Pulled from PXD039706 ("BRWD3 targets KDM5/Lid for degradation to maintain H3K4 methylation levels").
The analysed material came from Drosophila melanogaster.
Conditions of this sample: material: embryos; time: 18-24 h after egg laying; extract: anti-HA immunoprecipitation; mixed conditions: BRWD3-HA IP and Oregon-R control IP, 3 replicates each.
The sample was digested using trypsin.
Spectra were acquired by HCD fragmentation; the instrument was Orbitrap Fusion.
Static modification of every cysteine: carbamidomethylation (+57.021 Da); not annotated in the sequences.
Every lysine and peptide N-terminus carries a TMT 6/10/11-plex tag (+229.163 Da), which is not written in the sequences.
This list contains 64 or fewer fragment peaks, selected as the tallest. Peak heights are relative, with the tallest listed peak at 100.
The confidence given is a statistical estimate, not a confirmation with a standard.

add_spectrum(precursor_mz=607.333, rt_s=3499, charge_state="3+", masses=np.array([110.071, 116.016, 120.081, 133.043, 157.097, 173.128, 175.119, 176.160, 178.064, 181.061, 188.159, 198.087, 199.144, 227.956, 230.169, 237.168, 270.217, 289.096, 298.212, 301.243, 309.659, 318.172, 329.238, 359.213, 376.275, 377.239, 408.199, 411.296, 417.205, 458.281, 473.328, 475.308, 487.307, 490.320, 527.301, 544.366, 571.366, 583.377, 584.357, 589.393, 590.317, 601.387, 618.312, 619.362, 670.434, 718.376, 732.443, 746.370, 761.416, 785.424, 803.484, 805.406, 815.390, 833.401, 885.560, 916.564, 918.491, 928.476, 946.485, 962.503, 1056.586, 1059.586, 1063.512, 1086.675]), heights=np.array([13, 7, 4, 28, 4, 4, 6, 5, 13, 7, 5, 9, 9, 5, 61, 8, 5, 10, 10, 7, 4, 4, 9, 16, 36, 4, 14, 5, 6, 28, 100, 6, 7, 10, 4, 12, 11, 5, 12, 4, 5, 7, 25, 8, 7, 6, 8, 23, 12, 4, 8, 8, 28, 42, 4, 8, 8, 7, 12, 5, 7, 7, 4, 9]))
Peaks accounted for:
- 133.043: immonium C(cam)
- 230.169: intact tag
- 237.168: y(2)^2
- 289.096: int. CQ
- 359.213: b(1)
- 376.275: y(1)
- 458.281: b(2)
- 473.328: y(2)
- 583.377: y(3)-H2O
- 584.357: y(3)-NH3
- 590.317: a(3)
- 601.387: y(3)
- 618.312: b(3)
- 718.376: a(4)
- 746.370: b(4)
- 761.416: y(4)
- 805.406: a(5)
- 815.390: b(5)-H2O
- 833.401: b(5)
- 918.491: a(6)
- 928.476: b(6)-H2O
- 946.485: b(6)
Hits:
1. EVCQSILCQPK (confidence 99%)
Backbone bonds with an ion: 10 of 10
Stretches of unproven order: none